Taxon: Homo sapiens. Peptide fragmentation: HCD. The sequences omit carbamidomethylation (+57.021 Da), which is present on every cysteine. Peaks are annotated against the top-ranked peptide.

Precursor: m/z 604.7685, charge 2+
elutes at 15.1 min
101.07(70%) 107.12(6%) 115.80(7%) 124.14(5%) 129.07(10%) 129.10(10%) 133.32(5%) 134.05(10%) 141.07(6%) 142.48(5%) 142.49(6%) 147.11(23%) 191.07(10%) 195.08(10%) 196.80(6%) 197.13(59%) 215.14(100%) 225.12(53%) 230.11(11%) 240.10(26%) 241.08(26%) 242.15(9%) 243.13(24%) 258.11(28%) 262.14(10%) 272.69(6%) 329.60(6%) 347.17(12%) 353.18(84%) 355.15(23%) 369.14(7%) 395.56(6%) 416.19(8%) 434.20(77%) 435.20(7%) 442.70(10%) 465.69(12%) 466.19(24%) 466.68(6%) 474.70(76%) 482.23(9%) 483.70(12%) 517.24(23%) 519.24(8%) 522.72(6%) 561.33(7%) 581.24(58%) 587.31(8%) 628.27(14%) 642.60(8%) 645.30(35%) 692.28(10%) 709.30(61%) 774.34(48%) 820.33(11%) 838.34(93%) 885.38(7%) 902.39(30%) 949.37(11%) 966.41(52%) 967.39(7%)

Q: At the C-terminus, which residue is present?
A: Aspartate (D).

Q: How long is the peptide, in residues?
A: It contains 10 residues.

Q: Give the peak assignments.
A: 215.14 is a2, 838.34 is y7, 353.18 is b3-H2O, 434.20 is y4, 474.70 is y8-H2O++, 101.07 is immonium Q, 709.30 is y6, 581.24 is y5, 225.12 is b2-H2O, 966.41 is y8, 774.34 is y7-CH4SO, 645.30 is y6-CH4SO, 258.11 is internal QE, 240.10 is internal QE-H2O, 243.13 is b2, 355.15 is y6++, 517.24 is y5-CH4SO, 483.70 is y8++, 347.17 is y3, 820.33 is y7-H2O, 230.11 is internal QE-CO, 949.37 is y8-NH3, 191.07 is y2, 692.28 is y6-NH3, 134.05 is y1, 482.23 is b4-H2O, 242.15 is internal LQ, 416.19 is y4-H2O, 519.24 is internal QM(ox)SR

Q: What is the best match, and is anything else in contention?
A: ELQEQM(ox)SRGD [firm]

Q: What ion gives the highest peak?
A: The identity of the m/z 215.14 peak is a2: the first 2 residues (EL), charge 1+, minus CO.